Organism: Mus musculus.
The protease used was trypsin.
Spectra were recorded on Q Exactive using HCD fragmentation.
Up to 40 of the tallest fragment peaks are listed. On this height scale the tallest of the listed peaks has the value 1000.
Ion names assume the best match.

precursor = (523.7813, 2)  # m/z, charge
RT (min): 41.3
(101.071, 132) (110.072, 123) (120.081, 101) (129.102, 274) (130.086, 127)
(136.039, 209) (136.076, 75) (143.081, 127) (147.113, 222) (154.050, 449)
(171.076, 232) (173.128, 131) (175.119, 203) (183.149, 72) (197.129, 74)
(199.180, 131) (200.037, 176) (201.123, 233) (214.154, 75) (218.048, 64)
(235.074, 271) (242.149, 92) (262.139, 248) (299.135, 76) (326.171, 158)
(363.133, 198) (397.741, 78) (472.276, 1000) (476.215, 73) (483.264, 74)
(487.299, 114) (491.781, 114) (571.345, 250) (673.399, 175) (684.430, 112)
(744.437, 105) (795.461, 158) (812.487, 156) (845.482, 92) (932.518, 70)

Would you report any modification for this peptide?
Yes, the peptide is modified: oxidation on M2.

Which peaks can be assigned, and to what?
y1 at 147.113, y2 at 262.139, y4 at 472.276, y5 at 571.345, y6 at 684.430, y7 at 812.487, b2 at 235.074, b3 at 363.133, b4 at 476.215, y1-H2O at 129.102, y1-NH3 at 130.086, y7-NH3 at 795.461, y7-H2O(2+) at 397.741, b2-CH4SO at 171.076, b3-CH4SO at 299.135, prec-CH4SO(2+) at 491.781, VP internal at 197.129, QI-CO internal at 214.154, QI internal at 242.149, PLD internal at 326.171, Q immonium at 101.071

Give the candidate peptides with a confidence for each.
{"SM(+15.99)QIVPLDK": "near certain, 99%"}

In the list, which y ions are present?
y1, y2, y4, y5, y6 and y7.